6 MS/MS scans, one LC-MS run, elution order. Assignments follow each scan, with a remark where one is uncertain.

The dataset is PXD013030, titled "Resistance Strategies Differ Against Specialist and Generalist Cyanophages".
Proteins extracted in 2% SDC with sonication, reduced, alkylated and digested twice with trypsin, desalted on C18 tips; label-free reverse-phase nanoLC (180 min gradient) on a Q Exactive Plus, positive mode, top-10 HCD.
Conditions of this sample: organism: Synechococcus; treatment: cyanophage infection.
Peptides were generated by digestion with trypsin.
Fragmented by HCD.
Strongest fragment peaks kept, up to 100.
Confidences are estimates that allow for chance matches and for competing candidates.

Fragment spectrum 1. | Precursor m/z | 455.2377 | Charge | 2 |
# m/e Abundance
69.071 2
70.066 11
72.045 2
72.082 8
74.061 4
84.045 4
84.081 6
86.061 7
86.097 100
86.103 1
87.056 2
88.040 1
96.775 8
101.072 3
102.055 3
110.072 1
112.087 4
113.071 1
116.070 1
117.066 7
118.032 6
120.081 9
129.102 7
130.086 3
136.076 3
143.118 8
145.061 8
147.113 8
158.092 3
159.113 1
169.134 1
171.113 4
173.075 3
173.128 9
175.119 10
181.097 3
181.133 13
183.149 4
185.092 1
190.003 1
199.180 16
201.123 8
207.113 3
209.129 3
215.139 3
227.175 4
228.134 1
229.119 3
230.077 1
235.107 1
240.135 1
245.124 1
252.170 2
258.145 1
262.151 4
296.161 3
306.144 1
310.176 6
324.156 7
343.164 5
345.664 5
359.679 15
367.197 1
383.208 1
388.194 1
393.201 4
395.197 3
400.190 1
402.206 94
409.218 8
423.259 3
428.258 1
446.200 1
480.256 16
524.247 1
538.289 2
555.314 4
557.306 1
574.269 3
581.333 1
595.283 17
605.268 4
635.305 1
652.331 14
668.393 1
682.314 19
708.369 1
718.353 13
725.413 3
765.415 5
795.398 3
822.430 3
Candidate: SGLNDLYK, fairly confident
PTMs: none
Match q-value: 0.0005
Measured neutral mass: 908.461 Da
Stretches of unproven order: none
Peak annotations:
86.097 → imm. L/I
652.331 → y5
147.113 → y1
145.061 → b2
129.102 → y1-H2O
117.066 → a2
84.081 → imm. K-NH3
310.176 → y2
343.164 → internal LND
765.415 → y6
130.086 → y1-NH3
822.430 → y7
136.076 → imm. Y
423.259 → y3
538.289 → y4
87.056 → imm. N
635.305 → y5-NH3
240.135 → b3-H2O
258.145 → b3
88.040 → imm. D
383.208 → y6²⁺

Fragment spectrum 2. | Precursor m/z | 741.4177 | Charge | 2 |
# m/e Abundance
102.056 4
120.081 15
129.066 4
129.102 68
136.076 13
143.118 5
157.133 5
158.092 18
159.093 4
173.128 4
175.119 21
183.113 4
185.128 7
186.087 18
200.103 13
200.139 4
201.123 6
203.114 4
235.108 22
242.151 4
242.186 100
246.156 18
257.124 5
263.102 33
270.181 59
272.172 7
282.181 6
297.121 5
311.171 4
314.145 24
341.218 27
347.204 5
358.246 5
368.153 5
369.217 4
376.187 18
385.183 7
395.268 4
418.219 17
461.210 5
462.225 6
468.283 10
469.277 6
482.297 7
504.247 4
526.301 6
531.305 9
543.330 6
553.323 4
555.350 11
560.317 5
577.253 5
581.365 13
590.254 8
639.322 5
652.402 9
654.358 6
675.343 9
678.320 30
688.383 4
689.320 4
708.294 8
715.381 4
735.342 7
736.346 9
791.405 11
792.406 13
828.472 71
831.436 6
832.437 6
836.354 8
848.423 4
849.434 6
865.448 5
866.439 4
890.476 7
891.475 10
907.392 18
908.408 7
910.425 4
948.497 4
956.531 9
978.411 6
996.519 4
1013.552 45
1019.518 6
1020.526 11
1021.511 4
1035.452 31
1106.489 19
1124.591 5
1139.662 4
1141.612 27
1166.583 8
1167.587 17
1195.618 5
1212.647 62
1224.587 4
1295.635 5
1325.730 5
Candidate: [+57.0215]-VLAQGQPTVIGWR, leaning
Measured neutral mass: 1480.821 Da
Peak annotations:
242.186 → a2
828.472 → y7
129.102 → a1
1212.647 → y11
270.181 → b2
1013.552 → y9
1141.612 → y10
341.218 → b3
314.145 → internal QGQ
175.119 → y1
186.087 → internal QG
158.092 → y1-NH3
418.219 → y3
200.103 → internal AQ
468.283 → internal PTVIG
531.305 → y4
956.531 → y8
385.183 → internal AQGQ
185.128 → internal LA
469.277 → b4
526.301 → b5
201.123 → internal TV
654.358 → b6
1124.591 → y10-NH3
157.133 → internal LA-CO
257.124 → internal AQG
1195.618 → y11-NH3
1325.730 → y12
173.128 → internal TV-CO
159.093 → imm. W
183.113 → internal TV-H2O
996.519 → y9-NH3

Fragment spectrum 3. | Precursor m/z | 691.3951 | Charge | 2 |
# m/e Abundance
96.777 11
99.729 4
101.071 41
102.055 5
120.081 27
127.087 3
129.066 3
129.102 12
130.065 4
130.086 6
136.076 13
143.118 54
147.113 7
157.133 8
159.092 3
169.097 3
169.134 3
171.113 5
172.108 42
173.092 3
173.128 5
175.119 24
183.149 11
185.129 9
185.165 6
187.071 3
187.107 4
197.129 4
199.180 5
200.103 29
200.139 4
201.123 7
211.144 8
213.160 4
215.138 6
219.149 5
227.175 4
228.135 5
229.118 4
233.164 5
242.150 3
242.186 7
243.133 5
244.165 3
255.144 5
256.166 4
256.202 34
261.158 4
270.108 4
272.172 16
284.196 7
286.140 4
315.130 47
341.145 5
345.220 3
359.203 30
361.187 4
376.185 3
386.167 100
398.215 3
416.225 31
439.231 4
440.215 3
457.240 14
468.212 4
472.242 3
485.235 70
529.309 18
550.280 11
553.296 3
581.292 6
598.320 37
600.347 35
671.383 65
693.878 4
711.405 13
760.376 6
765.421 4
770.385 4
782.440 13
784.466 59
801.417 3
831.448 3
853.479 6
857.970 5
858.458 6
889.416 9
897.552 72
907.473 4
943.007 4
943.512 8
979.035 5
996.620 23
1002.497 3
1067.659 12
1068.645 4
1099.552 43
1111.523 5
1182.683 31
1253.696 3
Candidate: [+57.0215]-AADAVLLAAIGSPR, fairly confident
PTMs: carbamidomethylation on the N-terminus
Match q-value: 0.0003
Measured neutral mass: 1380.776 Da
Stretches of unproven order: none
Peak annotations:
386.167 → b4
897.552 → y9
485.235 → b5
671.383 → y7
784.466 → y8
143.118 → internal AV-CO
315.130 → b3
172.108 → a2
101.071 → a1
598.320 → b6
600.347 → y6
1182.683 → y12
416.225 → y4
359.203 → y3
200.103 → b2
175.119 → y1
996.620 → y10
529.309 → y5
272.172 → y2
457.240 → a5
711.405 → b7
782.440 → b8
1067.659 → y11
185.129 → internal LA
157.133 → internal LA-CO
284.196 → internal AVL
853.479 → b9
185.165 → internal VL-CO
171.113 → internal AV
199.180 → internal LL-CO
255.144 → y2-NH3
286.140 → internal DAV
256.166 → internal LAA
213.160 → internal VL
227.175 → internal LL
187.071 → internal AD
398.215 → y4-H2O
129.066 → b1
242.150 → internal AIG

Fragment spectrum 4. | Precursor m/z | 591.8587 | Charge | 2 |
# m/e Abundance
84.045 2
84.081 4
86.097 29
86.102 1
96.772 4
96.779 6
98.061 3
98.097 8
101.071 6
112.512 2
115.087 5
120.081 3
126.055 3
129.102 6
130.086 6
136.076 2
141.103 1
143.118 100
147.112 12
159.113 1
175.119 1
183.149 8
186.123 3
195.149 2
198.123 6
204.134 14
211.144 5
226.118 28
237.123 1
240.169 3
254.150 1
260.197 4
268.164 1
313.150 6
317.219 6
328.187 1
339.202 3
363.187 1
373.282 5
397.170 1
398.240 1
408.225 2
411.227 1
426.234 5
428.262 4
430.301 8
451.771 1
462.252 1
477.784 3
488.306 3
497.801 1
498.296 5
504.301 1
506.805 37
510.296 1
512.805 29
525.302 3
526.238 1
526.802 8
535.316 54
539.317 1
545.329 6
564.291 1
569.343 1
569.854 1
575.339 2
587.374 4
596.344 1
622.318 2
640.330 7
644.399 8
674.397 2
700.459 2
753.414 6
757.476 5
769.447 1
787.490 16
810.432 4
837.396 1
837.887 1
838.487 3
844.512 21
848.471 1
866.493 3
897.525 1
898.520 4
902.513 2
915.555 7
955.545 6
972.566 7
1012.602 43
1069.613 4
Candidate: IPQSLVD[+57.0215]LLK, tentative; or IPQSLVDLLK[+57.0215], doubtful
The site of the modification is ambiguous.
Measured neutral mass: 1181.703 Da
Peak annotations, assuming the first:
535.316 → y9²⁺
86.097 → imm. L/I
844.512 → y7
147.112 → y1
526.802 → y9-NH3²⁺
183.149 → a2
644.399 → y5
972.566 → y8
129.102 → y1-H2O
545.329 → y4
130.086 → y1-NH3
101.071 → imm. Q
313.150 → internal PQS
955.545 → y8-NH3
373.282 → y3
211.144 → b2
426.234 → b4
757.476 → y6
1069.613 → y9
260.197 → y2
810.432 → b7
84.081 → imm. K-NH3
477.784 → y8-H2O²⁺
525.302 → internal PQSLV
339.202 → b3
408.225 → b4-H2O
84.045 → imm. Q-NH3
398.240 → a4
539.317 → b5

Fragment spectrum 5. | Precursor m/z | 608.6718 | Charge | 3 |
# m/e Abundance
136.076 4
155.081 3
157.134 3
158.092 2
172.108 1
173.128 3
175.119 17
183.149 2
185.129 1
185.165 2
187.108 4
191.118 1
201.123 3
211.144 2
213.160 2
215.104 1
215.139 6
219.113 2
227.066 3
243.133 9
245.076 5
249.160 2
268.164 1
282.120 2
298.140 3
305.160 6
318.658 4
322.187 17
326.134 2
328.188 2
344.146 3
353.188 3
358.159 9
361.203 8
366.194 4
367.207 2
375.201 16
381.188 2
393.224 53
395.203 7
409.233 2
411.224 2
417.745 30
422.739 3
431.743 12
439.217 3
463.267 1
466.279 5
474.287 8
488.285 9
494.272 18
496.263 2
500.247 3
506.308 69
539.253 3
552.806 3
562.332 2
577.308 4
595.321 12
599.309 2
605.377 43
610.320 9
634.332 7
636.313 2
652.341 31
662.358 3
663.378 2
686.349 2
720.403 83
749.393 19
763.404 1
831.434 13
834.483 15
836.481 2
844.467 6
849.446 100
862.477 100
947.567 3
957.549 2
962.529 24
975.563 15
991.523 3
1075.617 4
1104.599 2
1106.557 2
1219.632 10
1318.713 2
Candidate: unknown
Measured neutral mass: 1822.994 Da

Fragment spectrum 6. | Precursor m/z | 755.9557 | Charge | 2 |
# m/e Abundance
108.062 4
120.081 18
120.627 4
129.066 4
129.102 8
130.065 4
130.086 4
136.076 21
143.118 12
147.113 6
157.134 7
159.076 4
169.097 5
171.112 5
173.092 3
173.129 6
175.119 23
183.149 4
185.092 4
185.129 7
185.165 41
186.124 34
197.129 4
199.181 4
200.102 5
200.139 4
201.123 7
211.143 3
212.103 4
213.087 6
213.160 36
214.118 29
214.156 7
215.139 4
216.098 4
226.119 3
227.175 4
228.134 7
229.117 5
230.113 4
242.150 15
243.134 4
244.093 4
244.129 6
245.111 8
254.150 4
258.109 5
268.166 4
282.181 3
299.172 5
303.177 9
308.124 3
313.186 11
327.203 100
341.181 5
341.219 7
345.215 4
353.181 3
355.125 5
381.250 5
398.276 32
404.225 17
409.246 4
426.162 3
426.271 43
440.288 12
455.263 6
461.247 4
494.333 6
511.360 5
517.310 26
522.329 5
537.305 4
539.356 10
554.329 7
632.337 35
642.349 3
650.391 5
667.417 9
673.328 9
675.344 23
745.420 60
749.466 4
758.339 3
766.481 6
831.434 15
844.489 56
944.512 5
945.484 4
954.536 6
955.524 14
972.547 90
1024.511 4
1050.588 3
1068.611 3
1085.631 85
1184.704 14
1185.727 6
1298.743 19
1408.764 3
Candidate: LVNVLQVLDLTQR, fairly confident
PTMs: none
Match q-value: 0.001
Measured neutral mass: 1509.897 Da
Stretches of unproven order: L1-V2
Peak annotations:
327.203 → b3
972.547 → y8
1085.631 → y9
745.420 → y6
844.489 → y7
426.271 → b4
185.165 → a2
213.160 → b2
632.337 → y5
186.124 → internal VN-CO
398.276 → a4
214.118 → internal VN
517.310 → y4
175.119 → y1
1298.743 → y11
404.225 → y3
242.150 → internal LQ
955.524 → y8-NH3
1184.704 → y10
440.288 → internal VLQV
313.186 → internal VNV
539.356 → b5
303.177 → y2
667.417 → b6
341.219 → internal VLQ
228.134 → internal QV
214.156 → internal LQ-CO
201.123 → internal LD-CO
766.481 → b7
954.536 → y8-H2O
455.263 → internal NVLQ
522.329 → b5-NH3
229.117 → internal LD
511.360 → a5
650.391 → b6-NH3
200.139 → internal QV-CO
215.139 → internal LT
409.246 → b4-NH3
197.129 → internal LT-H2O
212.103 → internal TQ-H2O
230.113 → internal TQ
1068.611 → y9-NH3